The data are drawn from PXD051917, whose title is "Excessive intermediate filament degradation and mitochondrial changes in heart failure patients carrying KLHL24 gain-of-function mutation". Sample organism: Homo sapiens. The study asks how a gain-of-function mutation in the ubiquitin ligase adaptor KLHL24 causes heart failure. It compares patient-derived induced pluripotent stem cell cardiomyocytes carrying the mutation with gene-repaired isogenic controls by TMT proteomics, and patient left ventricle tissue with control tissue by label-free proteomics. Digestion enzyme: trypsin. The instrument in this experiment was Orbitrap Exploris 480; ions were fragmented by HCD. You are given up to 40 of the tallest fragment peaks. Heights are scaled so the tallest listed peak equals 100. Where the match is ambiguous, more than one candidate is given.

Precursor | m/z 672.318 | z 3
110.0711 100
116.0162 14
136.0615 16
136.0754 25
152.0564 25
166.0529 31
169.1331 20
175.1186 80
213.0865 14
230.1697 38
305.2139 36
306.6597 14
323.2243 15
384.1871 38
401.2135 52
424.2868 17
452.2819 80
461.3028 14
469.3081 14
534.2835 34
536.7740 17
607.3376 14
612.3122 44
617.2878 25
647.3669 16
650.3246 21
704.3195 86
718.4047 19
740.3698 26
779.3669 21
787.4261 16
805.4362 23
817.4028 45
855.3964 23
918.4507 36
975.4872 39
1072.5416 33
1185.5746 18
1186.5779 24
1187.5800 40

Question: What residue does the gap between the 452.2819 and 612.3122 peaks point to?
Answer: The spacing of 160.0303 matches cysteine (C) with carbamidomethylation, whose residue mass is 160.0306.

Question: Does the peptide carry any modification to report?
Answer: Yes. Modification(s): a TMTpro tag on the N-terminus and carbamidomethylation on C2.

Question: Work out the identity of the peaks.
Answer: 175.1186 y1, 305.2139 whole tag, 384.1871 y3-NH3, 401.2135 y3, 424.2868 a1, 452.2819 b1, 612.3122 b2, 617.2878 y5, 704.3195 y6, 740.3698 b3, 817.4028 y7, 855.3964 b4, 918.4507 y8

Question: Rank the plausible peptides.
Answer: {"(tmtpro)-FC(cam)QDNQTISSEPER": "99%"}
Likely also present: (tmtpro)-NDIASHPPVEGSYAPR [z=3] - 534.2835 b2, 647.3669 b3, 650.3246 y6, 718.4047 b4, 779.3669 y7, 805.4362 b5, 975.4872 y9, 1072.5416 y10